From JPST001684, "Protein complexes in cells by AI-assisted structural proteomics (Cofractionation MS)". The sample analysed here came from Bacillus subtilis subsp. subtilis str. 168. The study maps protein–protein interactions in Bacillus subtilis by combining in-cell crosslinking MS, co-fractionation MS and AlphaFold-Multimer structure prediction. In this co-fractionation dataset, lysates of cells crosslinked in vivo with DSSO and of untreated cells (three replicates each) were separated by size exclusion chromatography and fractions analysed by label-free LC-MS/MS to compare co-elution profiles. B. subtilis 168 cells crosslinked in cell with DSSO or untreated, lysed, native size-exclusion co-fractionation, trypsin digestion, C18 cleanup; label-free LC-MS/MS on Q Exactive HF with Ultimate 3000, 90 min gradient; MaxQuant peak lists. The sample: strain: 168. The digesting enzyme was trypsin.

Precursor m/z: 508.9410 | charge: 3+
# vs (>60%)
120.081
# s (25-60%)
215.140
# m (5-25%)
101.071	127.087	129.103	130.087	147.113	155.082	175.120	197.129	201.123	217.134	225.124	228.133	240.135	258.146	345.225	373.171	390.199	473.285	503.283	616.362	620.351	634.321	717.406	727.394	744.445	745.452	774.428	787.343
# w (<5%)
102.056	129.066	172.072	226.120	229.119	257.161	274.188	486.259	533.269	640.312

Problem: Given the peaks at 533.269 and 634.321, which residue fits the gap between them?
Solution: It works out to 101.052, which fits threonine (T) (residue mass 101.048).

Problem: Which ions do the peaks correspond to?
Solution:
y1 +K	147.113
y3 +NE	390.199
y4 +L	503.283
y5 +I	616.362
b2 +KQ	257.161
b4 +FE	533.269
b5 +T	634.321
y1-18	129.103
y1-17	130.087
y2-18	258.146
y3-17	373.171
y4-17	486.259
y6-17	727.394
b2-17	240.135
b2-18(2+)	120.081
internal-LN	228.133
imm(Q)	101.071
imm(E)	102.056

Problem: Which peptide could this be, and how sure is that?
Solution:
  KQFETFQILNEK | 0.99

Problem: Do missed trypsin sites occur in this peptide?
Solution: The enzyme failed to cut after K1, giving a count of 1.